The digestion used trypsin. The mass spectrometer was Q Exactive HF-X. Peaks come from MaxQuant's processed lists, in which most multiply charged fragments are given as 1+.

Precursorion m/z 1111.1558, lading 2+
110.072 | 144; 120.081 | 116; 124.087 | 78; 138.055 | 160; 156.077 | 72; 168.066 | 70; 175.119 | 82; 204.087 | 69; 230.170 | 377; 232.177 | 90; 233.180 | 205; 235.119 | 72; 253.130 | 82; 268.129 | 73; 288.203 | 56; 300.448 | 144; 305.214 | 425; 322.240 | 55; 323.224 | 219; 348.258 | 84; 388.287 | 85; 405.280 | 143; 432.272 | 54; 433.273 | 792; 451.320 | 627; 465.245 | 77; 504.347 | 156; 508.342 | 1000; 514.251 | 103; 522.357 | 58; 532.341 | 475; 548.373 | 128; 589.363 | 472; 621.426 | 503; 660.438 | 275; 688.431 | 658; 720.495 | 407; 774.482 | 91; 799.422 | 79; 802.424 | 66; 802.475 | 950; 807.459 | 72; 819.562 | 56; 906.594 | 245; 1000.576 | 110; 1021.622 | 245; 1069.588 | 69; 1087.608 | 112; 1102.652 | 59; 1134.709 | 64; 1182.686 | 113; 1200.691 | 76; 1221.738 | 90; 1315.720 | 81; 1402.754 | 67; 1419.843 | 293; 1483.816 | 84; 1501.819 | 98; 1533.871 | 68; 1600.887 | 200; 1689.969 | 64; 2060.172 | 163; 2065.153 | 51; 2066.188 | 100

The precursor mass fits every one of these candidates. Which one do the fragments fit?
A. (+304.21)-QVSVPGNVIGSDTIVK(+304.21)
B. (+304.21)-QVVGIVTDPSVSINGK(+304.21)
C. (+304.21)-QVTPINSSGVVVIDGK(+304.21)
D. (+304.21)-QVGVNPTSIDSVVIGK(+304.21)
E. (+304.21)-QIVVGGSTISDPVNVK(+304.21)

(+304.21)-QVGVNPTSIDSVVIGK(+304.21), labeled D.

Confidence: 99%
Assigned peaks: 305.214 is tag ion, 405.280 is a1, 433.273 is b1, 451.320 is y1, 504.347 is a2, 508.342 is y2, 514.251 is int. PTSID, 532.341 is b2, 589.363 is b3, 621.426 is y3, 660.438 is a4, 688.431 is b4, 720.495 is y4, 774.482 is a5, 802.475 is b5, 819.562 is y5, 906.594 is y6, 1000.576 is b7, 1021.622 is y7, 1069.588 is b8-H2O, 1087.608 is b8, 1102.652 is precursor-NH3++, 1134.709 is y8, 1182.686 is b9-H2O, 1200.691 is b9, 1221.738 is y9, 1315.720 is b10, 1402.754 is b11, 1419.843 is y11, 1483.816 is b12-H2O, 1501.819 is b12, 1533.871 is y12, 1600.887 is b13, 1689.969 is y14